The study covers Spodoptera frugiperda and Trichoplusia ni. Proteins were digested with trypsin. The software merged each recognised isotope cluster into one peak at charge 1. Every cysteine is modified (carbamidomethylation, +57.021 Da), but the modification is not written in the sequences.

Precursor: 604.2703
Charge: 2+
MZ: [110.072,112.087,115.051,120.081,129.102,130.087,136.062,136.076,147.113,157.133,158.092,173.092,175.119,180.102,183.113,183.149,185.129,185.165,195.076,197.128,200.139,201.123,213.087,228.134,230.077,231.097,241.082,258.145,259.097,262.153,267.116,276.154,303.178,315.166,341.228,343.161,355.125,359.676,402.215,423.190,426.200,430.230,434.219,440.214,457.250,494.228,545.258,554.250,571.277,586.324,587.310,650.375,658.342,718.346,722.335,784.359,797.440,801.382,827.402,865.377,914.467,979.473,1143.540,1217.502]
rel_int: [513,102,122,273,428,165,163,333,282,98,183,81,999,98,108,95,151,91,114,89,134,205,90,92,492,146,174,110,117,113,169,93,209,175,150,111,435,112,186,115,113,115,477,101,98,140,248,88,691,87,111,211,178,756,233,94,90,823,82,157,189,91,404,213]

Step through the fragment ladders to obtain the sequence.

Precursor (2+) at m/z 604.2703: neutral mass 1206.526 Da.

y series | from C-terminus | start H2O + H+ (19.018):
y1 175.119: +156.101 = R
y2 303.178: +128.059 = Q
y3 434.219: +131.041 = M
y4 571.277: +137.058 = H
y5 718.346: +147.069 = F
y6 865.377: +147.031 = M(+15.99)
What remains between the final y ion and the whole peptide (MH+)? 342.16 = an unresolved gap

b-ion ladder, read starting at the N-terminus, from a single proton (1.007):
b ion 115.051: +114.044 = possibly N, or G + G
b ion 230.077: +115.026 = D
b ion 343.161: +113.084 = L/I

So far the sequence reads [114.044]DLM(+15.99)FHMQR, with masses in place of the unread parts. L stands for leucine or isoleucine, which have the same mass.

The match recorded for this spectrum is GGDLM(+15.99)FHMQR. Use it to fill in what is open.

114.044 Da is GG, whose residues add up to 114.043.
The whole peptide comes to 1206.527 Da, against 1206.526 measured.

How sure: very strong, 99%
Fragment annotation: 175.119: y1+ | 801.382: y6-CH4SO+ | 718.346: y5+ | 571.277: y4+ | 110.072: imm H | 230.077: b3+ | 434.219: y3+ | 120.081: imm F | 545.258: int(LM(+15.99)FH) | 303.178: y2+ | 914.467: y7-CH4SO+ | 158.092: y1-NH3+ | 315.166: a4+ | 865.377: y6+ | 115.051: b2+ | 426.200: b5-CH4SO+ | 359.676: y5++ | 343.161: b4+ | 112.087: imm R-NH3 | 554.250: y4-NH3+